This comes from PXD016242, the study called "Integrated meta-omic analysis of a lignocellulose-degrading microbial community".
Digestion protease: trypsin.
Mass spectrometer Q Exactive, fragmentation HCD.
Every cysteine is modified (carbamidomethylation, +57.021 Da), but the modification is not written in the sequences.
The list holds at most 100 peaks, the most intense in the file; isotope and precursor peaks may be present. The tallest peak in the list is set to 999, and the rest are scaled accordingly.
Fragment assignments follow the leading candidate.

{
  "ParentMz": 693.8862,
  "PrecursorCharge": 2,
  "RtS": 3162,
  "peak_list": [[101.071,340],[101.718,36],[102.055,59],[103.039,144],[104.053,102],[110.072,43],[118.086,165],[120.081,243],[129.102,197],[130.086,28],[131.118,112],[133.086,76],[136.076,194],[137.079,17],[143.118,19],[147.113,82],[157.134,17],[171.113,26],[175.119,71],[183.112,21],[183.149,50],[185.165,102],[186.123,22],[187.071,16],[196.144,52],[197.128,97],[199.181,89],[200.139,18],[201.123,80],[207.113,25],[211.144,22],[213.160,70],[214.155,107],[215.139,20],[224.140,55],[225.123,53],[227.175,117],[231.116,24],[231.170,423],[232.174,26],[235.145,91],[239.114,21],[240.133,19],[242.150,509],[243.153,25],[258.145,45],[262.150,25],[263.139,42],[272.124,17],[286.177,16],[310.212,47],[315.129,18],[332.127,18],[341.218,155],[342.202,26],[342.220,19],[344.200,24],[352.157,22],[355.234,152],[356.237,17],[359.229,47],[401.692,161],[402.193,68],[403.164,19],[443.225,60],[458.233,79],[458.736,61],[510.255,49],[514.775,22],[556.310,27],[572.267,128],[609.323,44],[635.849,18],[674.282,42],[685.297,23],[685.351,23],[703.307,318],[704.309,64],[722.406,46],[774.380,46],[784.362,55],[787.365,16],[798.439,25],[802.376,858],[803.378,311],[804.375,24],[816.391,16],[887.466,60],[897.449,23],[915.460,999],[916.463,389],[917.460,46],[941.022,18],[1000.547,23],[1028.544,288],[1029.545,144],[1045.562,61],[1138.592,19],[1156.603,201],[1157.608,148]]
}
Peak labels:
y1+: 118.086
y2+: 231.170
y3+: 359.229
b2+: 186.123
b5+: 443.225
b6+: 572.267
b7+: 703.307
b7++: 352.157
b8+: 802.376
b8++: 401.692
b9+: 915.460
b9++: 458.233
b10+: 1028.544
b10++: 514.775
b11+: 1156.603
y2-H2O+: 213.160
y3-H2O+: 341.218
y3-NH3+: 342.202
b7-H2O+: 685.297
b8-H2O+: 784.362
b9-H2O+: 897.449
b11-H2O+: 1138.592
a8+: 774.380
a9+: 887.466
a10+: 1000.547
DA internal: 187.071
IL-CO internal: 199.181
LQ-CO internal: 214.155
IL internal: 227.175
MV internal: 231.116
LQ internal: 242.150
AAE internal: 272.124
GDAA internal: 315.129
AEM internal: 332.127
MVI internal: 344.200
ILQ internal: 355.234
AAEM internal: 403.164
Imm-Q: 101.071
Imm-E: 102.055
Imm-M: 104.053
y2+ 13C: 232.174
LQ internal 13C: 243.153
y3-H2O+ 13C: 342.220
ILQ internal 13C: 356.237
b8++ 13C: 402.193
b9++ 13C: 458.736
b7+ 13C: 704.309
b8+ 13C: 803.378
b8+ 13C2: 804.375
b9+ 13C: 916.463
b9+ 13C2: 917.460
b10+ 13C: 1029.545
b11+ 13C: 1157.608
ID: KGDAAEMVILQLV - 99%
PTMs: none
Chemical formula: C61H107N15O19S
Monoisotopic mass: 1385.7588 Da
Error: -0.7 ppm
From protein: Large ribosomal subunit protein bL17 (rplQ, A3DJK2)
Position in protein: 162-174
Species: Acetivibrio thermocellus
Stretches of unproven order: K1-G2, D3-A5